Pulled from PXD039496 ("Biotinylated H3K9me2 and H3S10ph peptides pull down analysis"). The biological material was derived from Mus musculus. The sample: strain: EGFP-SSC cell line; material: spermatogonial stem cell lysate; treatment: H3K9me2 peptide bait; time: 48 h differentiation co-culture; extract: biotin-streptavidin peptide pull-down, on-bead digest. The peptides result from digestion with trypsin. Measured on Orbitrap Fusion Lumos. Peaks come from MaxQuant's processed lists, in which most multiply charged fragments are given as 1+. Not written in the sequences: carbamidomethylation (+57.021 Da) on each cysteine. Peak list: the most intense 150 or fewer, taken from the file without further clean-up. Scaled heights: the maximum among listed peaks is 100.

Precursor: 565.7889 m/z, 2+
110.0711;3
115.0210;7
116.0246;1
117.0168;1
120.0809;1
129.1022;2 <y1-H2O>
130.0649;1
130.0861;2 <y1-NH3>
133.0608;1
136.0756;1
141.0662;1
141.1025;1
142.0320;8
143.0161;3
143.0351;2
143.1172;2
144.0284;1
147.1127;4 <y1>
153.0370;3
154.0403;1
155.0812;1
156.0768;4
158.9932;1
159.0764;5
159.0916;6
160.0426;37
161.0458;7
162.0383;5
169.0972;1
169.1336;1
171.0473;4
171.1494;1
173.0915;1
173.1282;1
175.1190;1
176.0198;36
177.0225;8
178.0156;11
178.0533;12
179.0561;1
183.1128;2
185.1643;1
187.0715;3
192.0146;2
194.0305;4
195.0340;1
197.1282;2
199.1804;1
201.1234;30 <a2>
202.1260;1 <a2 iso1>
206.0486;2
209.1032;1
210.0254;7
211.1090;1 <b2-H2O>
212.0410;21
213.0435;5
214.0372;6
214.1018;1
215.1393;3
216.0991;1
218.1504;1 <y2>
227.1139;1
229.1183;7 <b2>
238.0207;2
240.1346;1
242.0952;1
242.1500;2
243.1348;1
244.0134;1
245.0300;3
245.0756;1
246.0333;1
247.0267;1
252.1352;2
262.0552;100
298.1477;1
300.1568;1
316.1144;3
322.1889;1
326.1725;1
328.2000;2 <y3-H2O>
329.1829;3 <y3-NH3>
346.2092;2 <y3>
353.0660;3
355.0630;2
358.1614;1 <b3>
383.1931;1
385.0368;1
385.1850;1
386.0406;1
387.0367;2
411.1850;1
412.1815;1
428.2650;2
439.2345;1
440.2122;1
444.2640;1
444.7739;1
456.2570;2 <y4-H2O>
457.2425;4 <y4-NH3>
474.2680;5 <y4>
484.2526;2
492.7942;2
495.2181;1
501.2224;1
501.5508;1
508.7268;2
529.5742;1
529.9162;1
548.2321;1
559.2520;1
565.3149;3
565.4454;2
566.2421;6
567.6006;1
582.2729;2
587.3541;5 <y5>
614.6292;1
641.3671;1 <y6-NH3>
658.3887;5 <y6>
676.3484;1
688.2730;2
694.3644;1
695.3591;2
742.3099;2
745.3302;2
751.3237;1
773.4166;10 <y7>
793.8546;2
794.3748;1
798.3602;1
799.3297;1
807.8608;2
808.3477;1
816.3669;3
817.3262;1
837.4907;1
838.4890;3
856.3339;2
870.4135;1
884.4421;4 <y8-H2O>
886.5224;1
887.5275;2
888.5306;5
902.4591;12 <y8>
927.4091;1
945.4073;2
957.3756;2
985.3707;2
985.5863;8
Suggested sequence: DLEDALQQAK
Assignment confidence: secure, 99%
Precursor error: +1.5 ppm | Matched intensity: 18% | Bonds covered: 8 of 9 | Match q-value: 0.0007 | Protein match: Keratin, type II cytoskeletal 1 (KRT1, P04264) | Species: Homo sapiens | Stretches of unproven order: D1-L2